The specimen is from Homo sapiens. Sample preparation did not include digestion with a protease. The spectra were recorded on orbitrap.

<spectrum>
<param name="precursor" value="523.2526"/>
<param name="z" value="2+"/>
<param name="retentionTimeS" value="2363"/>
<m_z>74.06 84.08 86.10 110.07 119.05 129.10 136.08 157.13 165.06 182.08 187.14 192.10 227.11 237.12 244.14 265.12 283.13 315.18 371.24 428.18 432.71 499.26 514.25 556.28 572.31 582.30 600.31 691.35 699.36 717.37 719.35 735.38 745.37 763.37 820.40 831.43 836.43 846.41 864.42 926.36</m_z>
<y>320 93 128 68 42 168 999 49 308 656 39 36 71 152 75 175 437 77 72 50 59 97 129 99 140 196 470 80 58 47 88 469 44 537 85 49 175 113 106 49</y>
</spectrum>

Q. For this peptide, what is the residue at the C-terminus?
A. Tyrosine, i.e. Y.

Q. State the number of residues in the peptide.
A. 9 amino acid residues.

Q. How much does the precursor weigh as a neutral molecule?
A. That works out to 1044.491 Da: (m/z − 1.00728) × 2.

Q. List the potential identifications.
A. SRAPSTYTY
How sure: firm
Close rivals: nothing close

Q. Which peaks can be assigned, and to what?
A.
136.08 → imm. Y
182.08 → y1
763.37 → b7
600.31 → b6
735.38 → a7
283.13 → y2
74.06 → imm. T
582.30 → b6-H2O
836.43 → a8
265.12 → y2-H2O
572.31 → a6
514.25 → precursor-H2O(2+)
846.41 → b8-H2O
864.42 → b8
499.26 → b5
315.18 → b3
244.14 → b2
227.11 → b2-NH3
432.71 → b8(2+)
428.18 → y3-H2O
745.37 → b7-H2O

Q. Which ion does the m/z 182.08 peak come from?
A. The ion y1 accounts for m/z 182.08: the last residue (Y), charge 1+.

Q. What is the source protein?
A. Radial spoke head protein 3 homolog (RSPH3, Q86UC2), residues 152 to 160.

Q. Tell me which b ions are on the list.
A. b2, b3, b5, b6, b7 and b8.